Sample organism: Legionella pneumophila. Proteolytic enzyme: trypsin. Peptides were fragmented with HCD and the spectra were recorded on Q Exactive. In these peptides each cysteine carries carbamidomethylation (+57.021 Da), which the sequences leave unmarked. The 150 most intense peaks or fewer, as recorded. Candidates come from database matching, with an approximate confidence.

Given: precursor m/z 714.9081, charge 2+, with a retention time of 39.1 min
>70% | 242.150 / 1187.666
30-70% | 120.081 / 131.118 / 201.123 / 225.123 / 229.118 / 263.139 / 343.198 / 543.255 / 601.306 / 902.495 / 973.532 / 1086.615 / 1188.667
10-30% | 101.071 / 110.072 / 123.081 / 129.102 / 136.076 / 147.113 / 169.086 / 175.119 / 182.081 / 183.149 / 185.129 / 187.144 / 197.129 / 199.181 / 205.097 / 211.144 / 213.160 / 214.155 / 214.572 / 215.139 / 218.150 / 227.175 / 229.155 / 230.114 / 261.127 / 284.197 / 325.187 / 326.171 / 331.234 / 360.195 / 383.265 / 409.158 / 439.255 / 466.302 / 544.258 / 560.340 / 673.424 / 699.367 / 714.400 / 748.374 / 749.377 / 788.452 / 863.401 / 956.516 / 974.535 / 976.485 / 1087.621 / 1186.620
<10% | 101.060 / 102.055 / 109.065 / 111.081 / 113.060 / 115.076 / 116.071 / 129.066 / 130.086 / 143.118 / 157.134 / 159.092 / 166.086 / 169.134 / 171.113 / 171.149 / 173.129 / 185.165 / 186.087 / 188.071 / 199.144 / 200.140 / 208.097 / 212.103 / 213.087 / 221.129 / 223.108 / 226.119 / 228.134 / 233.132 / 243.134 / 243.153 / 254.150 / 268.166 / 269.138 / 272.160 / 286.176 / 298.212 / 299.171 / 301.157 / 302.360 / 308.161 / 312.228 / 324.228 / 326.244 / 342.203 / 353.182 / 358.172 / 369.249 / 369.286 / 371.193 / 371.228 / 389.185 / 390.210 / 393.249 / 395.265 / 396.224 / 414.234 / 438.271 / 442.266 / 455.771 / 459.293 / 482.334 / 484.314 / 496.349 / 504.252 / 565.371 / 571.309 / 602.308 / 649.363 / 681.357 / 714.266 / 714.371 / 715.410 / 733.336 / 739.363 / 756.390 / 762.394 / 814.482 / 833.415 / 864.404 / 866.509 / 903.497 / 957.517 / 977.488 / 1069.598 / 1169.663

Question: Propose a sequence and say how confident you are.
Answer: LQTLANDLTQLAK
Posterior probability: 99%

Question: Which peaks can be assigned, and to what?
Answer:
m/z 242.150: b2+
m/z 1187.666: y11+
m/z 973.532: y9+
m/z 343.198: b3+
m/z 225.123: b2-NH3+
m/z 902.495: y8+
m/z 1188.667: y11+ isotope
m/z 201.123: y2-NH3+
m/z 1086.615: y10+
m/z 325.187: b3-H2O+
m/z 218.150: y2+
m/z 974.535: y9+ isotope
m/z 560.340: y5+
m/z 147.113: y1+
m/z 129.102: y1-H2O+
m/z 673.424: y6+
m/z 788.452: y7+
m/z 101.071: immonium Q
m/z 326.171: b3-NH3+
m/z 1087.621: y10+ isotope
m/z 214.155: a2+
m/z 331.234: y3+
m/z 439.255: b4-NH3+
m/z 459.293: y4+
m/z 903.497: y8+ isotope
m/z 299.171: internal LAN
m/z 268.166: internal TLA-H2O
m/z 438.271: b4-H2O+
m/z 243.153: b2+ isotope
m/z 130.086: y1-NH3+
m/z 200.140: y2-H2O+
m/z 286.176: internal TLA
m/z 1069.598: y10-NH3+
m/z 414.234: internal QTLA
m/z 756.390: b7+
m/z 649.363: y12-H2O++
m/z 1169.663: y11-H2O+
m/z 442.266: y4-NH3+
m/z 739.363: b7-NH3+

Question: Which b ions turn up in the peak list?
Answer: b2, b3 and b7.